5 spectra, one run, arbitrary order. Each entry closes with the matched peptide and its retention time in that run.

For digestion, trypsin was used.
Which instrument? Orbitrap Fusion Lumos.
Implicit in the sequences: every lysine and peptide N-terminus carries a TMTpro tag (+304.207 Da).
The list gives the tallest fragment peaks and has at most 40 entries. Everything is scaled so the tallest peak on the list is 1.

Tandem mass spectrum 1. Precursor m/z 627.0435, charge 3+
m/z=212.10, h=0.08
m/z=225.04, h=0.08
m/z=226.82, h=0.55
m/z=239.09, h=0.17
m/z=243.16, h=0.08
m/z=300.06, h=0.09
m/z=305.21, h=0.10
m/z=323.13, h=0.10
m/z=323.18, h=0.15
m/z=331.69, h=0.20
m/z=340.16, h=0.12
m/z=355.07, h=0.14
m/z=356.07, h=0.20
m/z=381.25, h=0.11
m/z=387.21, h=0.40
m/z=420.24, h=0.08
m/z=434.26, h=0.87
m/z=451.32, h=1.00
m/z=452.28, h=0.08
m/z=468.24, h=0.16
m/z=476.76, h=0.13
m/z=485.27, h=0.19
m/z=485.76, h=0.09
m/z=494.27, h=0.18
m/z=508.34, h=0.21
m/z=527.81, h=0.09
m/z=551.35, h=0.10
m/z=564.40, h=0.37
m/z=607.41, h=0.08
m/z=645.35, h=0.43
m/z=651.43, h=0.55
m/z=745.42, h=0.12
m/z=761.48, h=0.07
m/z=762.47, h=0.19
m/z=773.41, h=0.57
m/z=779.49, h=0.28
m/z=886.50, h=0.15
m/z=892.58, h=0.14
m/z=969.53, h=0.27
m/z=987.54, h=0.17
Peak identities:
m/z 451.32: y1 +K
m/z 564.40: y2 +I
m/z 651.43: y3 +S
m/z 779.49: y4 +Q
m/z 892.58: y5 +I
m/z 434.26: b1 +E
m/z 645.35: b3 +PN
m/z 773.41: b4 +Q
m/z 886.50: b5 +L
m/z 987.54: b6 +T
m/z 761.48: y4-H2O
m/z 762.47: y4-NH3
m/z 381.25: y4-H2O 2+
m/z 969.53: b6-H2O
m/z 745.42: a4
m/z 212.10: internal PN
m/z 340.16: internal PNQ
m/z 305.21: cleaved tag
Suggested sequence: EPNQLTIQSIK - 0.99
Retention time: 66.2 min

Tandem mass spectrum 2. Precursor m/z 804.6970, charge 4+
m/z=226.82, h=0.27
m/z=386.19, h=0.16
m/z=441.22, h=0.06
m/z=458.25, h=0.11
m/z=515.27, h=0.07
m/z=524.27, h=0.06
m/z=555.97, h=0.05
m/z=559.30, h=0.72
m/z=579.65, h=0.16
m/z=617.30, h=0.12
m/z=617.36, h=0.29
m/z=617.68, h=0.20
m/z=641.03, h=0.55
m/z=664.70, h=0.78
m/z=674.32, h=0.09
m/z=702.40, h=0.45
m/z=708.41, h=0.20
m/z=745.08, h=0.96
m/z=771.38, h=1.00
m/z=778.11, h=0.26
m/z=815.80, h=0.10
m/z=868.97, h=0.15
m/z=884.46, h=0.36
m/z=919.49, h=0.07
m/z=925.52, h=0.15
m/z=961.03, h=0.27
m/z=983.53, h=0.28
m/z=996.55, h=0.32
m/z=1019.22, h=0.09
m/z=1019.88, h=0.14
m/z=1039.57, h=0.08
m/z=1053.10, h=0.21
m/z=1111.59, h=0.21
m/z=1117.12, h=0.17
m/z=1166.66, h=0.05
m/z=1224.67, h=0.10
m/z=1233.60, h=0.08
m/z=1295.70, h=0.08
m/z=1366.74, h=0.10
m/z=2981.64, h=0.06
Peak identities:
m/z 458.25: y3 +PWR
m/z 559.30: y4 +T
m/z 674.32: y5 +D
m/z 771.38: y6 +P
m/z 386.19: y6 2+
m/z 884.46: y7 +L
m/z 983.53: y8 +V
m/z 1111.59: y9 +Q
m/z 1224.67: y10 +L
m/z 1295.70: y11 +A
m/z 1366.74: y12 +A
m/z 524.27: b6 2+
m/z 1233.60: b8 +AD
m/z 617.30: b8 2+
m/z 555.97: b9 3+ +K
m/z 868.97: b10 2+ +A
m/z 579.65: b10 3+
m/z 925.52: b11 2+ +I
m/z 961.03: b12 2+ +A
m/z 641.03: b12 3+
m/z 996.55: b13 2+ +A
m/z 664.70: b13 3+
m/z 1053.10: b14 2+ +L
m/z 702.40: b14 3+
m/z 1117.12: b15 2+ +Q
m/z 745.08: b15 3+
m/z 1166.66: b16 2+ +V
m/z 778.11: b16 3+
m/z 815.80: b17 3+ +L
m/z 441.22: y3-NH3
Suggested sequence: QRAEEEADKAIAALQVLPDTPWR - 0.99
Retention time: 85.1 min

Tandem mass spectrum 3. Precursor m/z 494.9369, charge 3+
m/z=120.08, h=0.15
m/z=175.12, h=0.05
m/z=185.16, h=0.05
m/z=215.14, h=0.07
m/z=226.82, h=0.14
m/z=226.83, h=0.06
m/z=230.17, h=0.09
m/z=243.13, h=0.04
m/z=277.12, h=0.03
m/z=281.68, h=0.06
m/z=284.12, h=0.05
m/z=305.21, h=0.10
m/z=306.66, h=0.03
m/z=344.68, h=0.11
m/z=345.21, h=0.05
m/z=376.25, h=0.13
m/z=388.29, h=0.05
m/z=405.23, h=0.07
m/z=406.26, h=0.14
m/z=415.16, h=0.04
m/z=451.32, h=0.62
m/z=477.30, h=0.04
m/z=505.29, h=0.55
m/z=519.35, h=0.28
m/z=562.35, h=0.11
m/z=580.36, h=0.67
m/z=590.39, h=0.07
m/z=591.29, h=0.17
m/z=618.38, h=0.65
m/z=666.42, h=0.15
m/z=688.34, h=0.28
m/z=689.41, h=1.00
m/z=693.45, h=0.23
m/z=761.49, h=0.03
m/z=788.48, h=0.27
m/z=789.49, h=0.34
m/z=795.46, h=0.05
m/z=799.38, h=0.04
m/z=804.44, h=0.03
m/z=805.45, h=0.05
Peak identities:
m/z 175.12: y1 +R
m/z 405.23: y3 +MV
m/z 591.29: y5 +GE
m/z 688.34: y6 +P
m/z 344.68: y6 2+
m/z 406.26: b1 +T
m/z 519.35: b2 +L
m/z 666.42: b3 +F
m/z 795.46: b4 +E
m/z 799.38: y7-H2O
m/z 284.12: internal EPG
m/z 415.16: internal PGEM
m/z 120.08: imm F
m/z 305.21: cleaved tag
Suggested sequence: TLFEPGEMVR - 0.99
Probably mixed in: AELAVLEK (3+), giving y1 451.32, b2 505.29, y2 580.36, b3 618.38, b4 689.41, y3 693.45, b5 788.48
Retention time: 71.5 min

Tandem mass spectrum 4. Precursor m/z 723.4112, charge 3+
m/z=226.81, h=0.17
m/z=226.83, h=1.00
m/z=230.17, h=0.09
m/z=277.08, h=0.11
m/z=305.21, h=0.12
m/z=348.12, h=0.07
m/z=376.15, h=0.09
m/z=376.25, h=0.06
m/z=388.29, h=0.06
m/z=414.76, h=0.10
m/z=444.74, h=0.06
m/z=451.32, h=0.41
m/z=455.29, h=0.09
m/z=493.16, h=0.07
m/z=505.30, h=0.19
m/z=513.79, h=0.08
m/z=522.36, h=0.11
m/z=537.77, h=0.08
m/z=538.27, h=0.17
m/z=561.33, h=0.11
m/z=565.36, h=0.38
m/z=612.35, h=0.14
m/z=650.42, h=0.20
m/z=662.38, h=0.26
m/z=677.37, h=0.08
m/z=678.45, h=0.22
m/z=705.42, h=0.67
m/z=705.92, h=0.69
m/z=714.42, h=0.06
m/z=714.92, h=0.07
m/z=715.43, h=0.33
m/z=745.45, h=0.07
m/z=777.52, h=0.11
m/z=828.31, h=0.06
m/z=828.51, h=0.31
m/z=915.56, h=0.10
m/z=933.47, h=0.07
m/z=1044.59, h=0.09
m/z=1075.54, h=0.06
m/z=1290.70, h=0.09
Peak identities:
m/z 451.32: y1 +K
m/z 565.36: y2 +N
m/z 678.45: y3 +I
m/z 777.52: y4 +V
m/z 376.25: b1 +A
m/z 505.30: b2 +E
m/z 715.43: b4 +PL
m/z 828.51: b5 +I
m/z 915.56: b6 +S
m/z 1044.59: b7 +E
m/z 348.12: internal M(+15.99)EA
m/z 493.16: internal SEM(+15.99)E
m/z 305.21: cleaved tag
Suggested sequence: AEPLISEM(+15.99)EAVINK - 0.99
Retention time: 72.0 min

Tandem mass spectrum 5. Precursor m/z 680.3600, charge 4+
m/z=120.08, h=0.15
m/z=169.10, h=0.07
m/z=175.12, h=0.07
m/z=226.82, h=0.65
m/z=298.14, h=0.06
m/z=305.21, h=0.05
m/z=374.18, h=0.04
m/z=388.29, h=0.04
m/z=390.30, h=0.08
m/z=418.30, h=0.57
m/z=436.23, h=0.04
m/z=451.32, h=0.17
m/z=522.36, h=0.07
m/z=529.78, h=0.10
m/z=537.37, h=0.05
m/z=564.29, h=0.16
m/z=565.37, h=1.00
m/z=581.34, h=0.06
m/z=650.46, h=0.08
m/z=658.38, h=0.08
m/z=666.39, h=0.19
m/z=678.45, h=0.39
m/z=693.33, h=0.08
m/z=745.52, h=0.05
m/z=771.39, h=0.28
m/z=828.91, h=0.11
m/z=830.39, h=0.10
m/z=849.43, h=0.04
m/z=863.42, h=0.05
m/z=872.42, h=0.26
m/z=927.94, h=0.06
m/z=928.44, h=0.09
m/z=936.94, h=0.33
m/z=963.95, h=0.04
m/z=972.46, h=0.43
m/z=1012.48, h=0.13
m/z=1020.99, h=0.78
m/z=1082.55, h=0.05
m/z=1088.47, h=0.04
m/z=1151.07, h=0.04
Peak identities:
m/z 175.12: y1 +R
m/z 436.23: y3 +FN
m/z 564.29: y4 +Q
m/z 693.33: y5 +E
m/z 830.39: y6 +H
m/z 1088.47: y8 +EE
m/z 771.39: y12 2+
m/z 828.91: y13 2+ +D
m/z 872.42: y14 2+ +S
m/z 936.94: y15 2+ +E
m/z 972.46: y16 2+ +A
m/z 1020.99: y17 2+ +P
m/z 1151.07: y19 2+ +FI
m/z 418.30: b1 +I
m/z 565.37: b2 +F
m/z 678.45: b3 +I
m/z 863.42: y14-H2O 2+
m/z 927.94: y15-H2O 2+
m/z 928.44: y15-NH3 2+
m/z 963.95: y16-NH3 2+
m/z 1012.48: y17-NH3 2+
m/z 390.30: a1
m/z 537.37: a2
m/z 650.46: a3
m/z 169.10: internal PA
m/z 298.14: internal PAE
m/z 120.08: imm F
m/z 305.21: cleaved tag
Suggested sequence: IFIPAESDALRLEEHEQFNR - 0.99
Retention time: 77.6 min